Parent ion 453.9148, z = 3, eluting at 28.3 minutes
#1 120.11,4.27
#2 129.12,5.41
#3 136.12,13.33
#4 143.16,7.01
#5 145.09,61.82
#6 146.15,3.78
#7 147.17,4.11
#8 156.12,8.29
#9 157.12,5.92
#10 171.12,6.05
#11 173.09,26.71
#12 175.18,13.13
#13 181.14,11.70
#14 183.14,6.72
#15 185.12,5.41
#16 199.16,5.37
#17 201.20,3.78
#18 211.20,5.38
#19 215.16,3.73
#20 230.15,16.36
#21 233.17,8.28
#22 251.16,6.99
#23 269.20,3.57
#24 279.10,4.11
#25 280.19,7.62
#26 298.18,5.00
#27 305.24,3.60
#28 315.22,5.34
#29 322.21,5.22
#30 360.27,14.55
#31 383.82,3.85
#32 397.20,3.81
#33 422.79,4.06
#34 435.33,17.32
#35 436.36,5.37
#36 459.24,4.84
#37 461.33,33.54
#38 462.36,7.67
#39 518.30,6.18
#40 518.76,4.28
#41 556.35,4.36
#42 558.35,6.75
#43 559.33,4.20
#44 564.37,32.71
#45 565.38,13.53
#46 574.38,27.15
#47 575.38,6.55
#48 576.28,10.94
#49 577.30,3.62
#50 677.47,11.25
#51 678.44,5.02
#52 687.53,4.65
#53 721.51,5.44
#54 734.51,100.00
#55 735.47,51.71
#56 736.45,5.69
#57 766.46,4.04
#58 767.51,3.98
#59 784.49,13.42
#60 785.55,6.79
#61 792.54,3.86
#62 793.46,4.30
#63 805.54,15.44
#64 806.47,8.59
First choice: YDPTVPLLTGQR
Assignment confidence: confident, 99%
Modifications: none; Formula: C61H98N16O19; Mass error: +2.3 ppm; Share of listed intensity explained: 25%; Order not shown by the fragments: Y1-D2, P3-V5, G10-Q11
Peak identities: y1 at 175.18 | y3 at 360.27 | y4 at 461.33 | y5 at 574.38 | y6 at 687.53 | y7 at 784.49 | b2 at 279.10 | b5 at 576.28 | y5-H2O at 556.35 | b4-H2O at 459.24 | b5-H2O at 558.35 | a2 at 251.16 | imm. Y at 136.12 | y4 iso1 at 462.36 | y5 iso1 at 575.38 | b5 iso1 at 577.30 | y7 iso1 at 785.55

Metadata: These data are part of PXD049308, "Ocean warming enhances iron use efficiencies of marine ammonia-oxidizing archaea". The sample is from Nitrosopumilus maritimus SCM1. Recorded for this sample: strain: SCM1; material: whole cells; medium: trace metal clean medium with 1 mM ammonia. The digestion used trypsin. The instrument was Orbitrap Fusion. Fragments were measured at unit resolution, so match them within 0.5 m/z.